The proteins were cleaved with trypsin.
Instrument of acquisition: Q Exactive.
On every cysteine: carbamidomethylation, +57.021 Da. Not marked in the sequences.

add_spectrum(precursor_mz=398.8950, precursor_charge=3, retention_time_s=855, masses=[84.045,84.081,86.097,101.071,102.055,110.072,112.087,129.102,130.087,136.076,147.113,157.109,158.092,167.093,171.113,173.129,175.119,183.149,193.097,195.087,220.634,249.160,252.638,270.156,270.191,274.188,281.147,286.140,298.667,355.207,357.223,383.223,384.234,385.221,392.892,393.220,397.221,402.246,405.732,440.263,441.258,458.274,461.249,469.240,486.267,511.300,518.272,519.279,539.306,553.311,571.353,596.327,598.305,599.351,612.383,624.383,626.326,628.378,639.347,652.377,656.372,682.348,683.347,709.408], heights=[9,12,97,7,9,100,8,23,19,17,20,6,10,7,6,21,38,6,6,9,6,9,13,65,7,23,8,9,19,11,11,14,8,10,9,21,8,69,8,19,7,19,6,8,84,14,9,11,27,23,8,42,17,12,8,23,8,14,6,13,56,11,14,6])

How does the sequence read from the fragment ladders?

Since the precursor at m/z 398.8950 has charge 3+, its neutral mass is 1193.663 Da.

Starting from water plus a proton (19.018), the y series reads from the C-terminus:
y1 175.119: +156.101 = R
y2 274.188: +99.069 = V
y3 402.246: +128.058 = Q
y4 539.306: +137.060 = H
y5 596.327: +57.021 = G
y6 709.408: +113.081 = L/I
Difference between MH+ and the last y ion: 485.26 = a gap that this step does not resolve

b series, read from the N-terminus, beginning at a proton (1.007):
b2 270.191: +269.184 = a gap (could be L/I + R, in either order)
b3 357.223: +87.032 = S
b4 486.267: +129.044 = E
b5 599.351: +113.084 = L/I
b6 656.372: +57.021 = G

Sequence with mass gaps: <gap 269.184>SELGHQVR. Read L as L or I.

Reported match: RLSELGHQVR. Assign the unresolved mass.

- RL: calculated 269.185, observed 269.184
The peptide's calculated mass is 1193.663 Da.

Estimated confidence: 0.99
Fragment ions: 84.045 imm E-H2O, 86.097 imm L/I, 101.071 imm Q, 102.055 imm E, 110.072 imm H, 112.087 imm R-NH3, 157.109 y1-H2O+, 158.092 y1-NH3+, 167.093 int GH-CO, 171.113 int LG, 175.119 y1+, 195.087 int GH, 270.156 y4++, 270.191 b2+, 274.188 y2+, 298.667 y5++, 355.207 y6++, 357.223 b3+, 384.234 y3-H2O+, 385.221 y3-NH3+, 392.892 prec-H2O+++, 393.220 prec-NH3+++, 397.221 b7++, 402.246 y3+, 458.274 a4+, 461.249 b8++, 469.240 b4-NH3+, 486.267 b4+, 539.306 y4+, 571.353 a5+, 596.327 y5+, 599.351 b5+, 628.378 a6+, 639.347 b6-NH3+, 656.372 b6+, 709.408 y6+